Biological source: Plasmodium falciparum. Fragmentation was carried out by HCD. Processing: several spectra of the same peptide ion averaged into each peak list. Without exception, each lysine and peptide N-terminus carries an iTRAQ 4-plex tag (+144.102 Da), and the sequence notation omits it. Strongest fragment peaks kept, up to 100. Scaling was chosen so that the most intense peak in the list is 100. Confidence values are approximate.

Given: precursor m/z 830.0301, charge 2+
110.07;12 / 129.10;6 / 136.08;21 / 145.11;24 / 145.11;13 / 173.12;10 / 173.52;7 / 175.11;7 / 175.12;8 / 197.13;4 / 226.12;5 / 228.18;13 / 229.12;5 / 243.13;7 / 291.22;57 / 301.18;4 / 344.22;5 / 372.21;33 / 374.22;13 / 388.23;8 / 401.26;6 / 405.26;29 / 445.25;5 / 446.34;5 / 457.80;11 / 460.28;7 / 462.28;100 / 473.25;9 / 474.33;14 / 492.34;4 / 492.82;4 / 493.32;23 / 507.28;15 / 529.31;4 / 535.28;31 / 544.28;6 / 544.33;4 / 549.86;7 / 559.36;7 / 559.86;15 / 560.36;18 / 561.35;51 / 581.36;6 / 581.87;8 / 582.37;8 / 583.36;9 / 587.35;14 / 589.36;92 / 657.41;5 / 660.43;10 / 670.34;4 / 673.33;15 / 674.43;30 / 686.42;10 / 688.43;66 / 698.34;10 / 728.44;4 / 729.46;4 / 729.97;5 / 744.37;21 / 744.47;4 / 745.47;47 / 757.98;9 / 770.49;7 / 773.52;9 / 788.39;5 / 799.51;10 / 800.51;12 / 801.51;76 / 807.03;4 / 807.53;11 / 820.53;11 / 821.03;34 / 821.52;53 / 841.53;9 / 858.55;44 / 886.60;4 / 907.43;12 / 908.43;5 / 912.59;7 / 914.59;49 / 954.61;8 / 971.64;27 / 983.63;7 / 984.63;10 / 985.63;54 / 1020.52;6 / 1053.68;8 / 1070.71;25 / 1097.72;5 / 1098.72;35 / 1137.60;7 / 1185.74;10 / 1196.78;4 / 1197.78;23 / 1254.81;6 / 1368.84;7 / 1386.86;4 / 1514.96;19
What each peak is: 291.22 (y1), 405.26 (y2), 462.28 (y3), 561.35 (y4), 674.43 (y5), 745.47 (y6), 858.55 (y7), 971.64 (y8), 1070.71 (y9), 1185.74 (y10), 729.46 (y11 2+), 474.33 (b2), 589.36 (b3), 688.43 (b4), 801.51 (b5), 914.59 (b6), 457.80 (b6 2+), 985.63 (b7), 493.32 (b7 2+), 1098.72 (b8), 549.86 (b8 2+), 1197.78 (b9), 1254.81 (b10), 1368.84 (b11), 388.23 (y2-NH3), 445.25 (y3-NH3), 544.33 (y4-NH3), 657.41 (y5-NH3), 728.44 (y6-NH3), 841.53 (y7-NH3), 954.61 (y8-NH3), 1053.68 (y9-NH3), 446.34 (a2), 660.43 (a4), 773.52 (a5), 886.60 (a6), 821.03 (p-H2O 2+), 821.52 (p-NH3 2+), 145.11 (whole tag), 729.97 (y11 2+ M+1)
Ranking:
  GKDVIIALVGNK, 99%
Modified residues: only the fixed ones
Monoisotopic mass: 1658.0456 Da
Explained intensity: 66%
Backbone bonds with an ion: 11 of 11